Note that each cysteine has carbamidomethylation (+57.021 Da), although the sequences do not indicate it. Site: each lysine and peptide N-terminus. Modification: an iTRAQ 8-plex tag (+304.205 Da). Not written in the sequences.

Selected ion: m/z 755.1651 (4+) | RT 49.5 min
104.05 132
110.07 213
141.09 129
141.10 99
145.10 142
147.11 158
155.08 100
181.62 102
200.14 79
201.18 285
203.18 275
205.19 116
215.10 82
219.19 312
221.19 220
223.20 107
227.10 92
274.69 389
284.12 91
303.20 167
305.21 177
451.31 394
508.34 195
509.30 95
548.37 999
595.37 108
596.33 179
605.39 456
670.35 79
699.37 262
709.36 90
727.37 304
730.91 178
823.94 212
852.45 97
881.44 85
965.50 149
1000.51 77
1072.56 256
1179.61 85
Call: no reliable match
Precursor neutral mass: 3016.631 Da

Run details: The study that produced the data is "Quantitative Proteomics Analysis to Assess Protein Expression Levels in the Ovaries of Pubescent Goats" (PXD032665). Origin (species): Capra hircus. Sample details: strain: Anhui white goat; material: ovary; itraq mix: prepubertal and pubertal ovaries. Proteins were cut into peptides with trypsin. Tandem mass spectra were obtained on Q Exactive HF.